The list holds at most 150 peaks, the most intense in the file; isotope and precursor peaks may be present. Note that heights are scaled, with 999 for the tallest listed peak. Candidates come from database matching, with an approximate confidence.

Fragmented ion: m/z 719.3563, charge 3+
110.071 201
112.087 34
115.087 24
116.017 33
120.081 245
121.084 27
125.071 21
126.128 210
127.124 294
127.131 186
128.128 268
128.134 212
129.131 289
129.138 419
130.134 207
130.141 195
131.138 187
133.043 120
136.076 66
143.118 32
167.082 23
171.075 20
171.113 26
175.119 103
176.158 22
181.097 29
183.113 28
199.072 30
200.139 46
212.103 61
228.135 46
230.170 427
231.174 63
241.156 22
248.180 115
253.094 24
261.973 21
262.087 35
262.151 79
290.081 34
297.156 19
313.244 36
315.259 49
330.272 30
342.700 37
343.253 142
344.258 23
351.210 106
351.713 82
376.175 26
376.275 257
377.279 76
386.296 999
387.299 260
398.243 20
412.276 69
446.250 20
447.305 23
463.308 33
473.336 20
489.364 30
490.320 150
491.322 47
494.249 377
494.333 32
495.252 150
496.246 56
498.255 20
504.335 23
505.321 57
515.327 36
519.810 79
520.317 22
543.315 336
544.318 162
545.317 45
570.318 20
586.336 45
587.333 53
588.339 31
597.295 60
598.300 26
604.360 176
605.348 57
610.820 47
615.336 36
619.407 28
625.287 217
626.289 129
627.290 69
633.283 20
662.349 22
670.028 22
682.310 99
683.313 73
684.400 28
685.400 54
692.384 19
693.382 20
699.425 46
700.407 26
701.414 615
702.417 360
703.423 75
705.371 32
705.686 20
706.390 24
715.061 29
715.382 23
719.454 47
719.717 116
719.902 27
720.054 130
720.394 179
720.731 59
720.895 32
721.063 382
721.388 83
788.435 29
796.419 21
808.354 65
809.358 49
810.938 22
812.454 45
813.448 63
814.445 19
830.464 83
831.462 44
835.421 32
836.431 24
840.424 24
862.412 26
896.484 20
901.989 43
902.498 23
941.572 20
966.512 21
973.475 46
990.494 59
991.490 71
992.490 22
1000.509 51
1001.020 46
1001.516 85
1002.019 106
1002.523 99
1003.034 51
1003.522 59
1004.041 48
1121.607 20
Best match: (+229.16)-LC(+47.98)MGSGLNLC(+57.02)EPNNK(+229.16) [90%]
Mods: a TMT 6/10/11-plex tag on the N-terminus, trioxidation on C2, carbamidomethylation on C10 and a TMT 6/10/11-plex tag on K15 | Molecular formula: C82[13C]8H152N22[15N]2O30S3 | Theoretical neutral mass: 2155.0477 Da | Precursor mass error: -0.3 ppm | Explained intensity: 52% | Protein: Serotransferrin (TF, P02787) | Protein positions: 516-530 | Species: Homo sapiens
Fragment annotation:
376.28: y1+
490.32: y2+
604.36: y3+
701.41: y4+
351.21: y4++
830.46: y5+
990.49: y6+
343.25: b1+
494.25: b2+
625.29: b3+
682.31: b4+
587.33: y3-NH3+
342.70: y4-NH3++
812.45: y5-H2O+
973.48: y6-NH3+
808.35: b6-H2O+
315.26: a1+
597.30: a3+
398.24: internal GLNL
133.04: imm(C(cam))
230.17: intact tag
126.13: reporter ion
127.12: reporter ion
127.13: reporter ion
128.13: reporter ion
128.13: reporter ion
129.13: reporter ion
129.14: reporter ion
130.13: reporter ion
130.14: reporter ion
131.14: reporter ion
231.17: intact tag 13C
344.26: b1+ 13C
351.71: y4++ 13C
377.28: y1+ 13C
491.32: y2+ 13C
495.25: b2+ 13C
588.34: y3-NH3+ 13C
598.30: a3+ 13C
626.29: b3+ 13C
627.29: b3+ 13C2
683.31: b4+ 13C
702.42: y4+ 13C
703.42: y4+ 13C2
809.36: b6-H2O+ 13C
831.46: y5+ 13C
991.49: y6+ 13C
992.49: y6+ 13C2

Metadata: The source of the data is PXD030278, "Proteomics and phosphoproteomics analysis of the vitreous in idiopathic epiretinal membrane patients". The sample under study is from Homo sapiens. Sample details: material: vitreous humor. Digest: trypsin. Fragmentation by HCD; spectra measured on Orbitrap Exploris 480.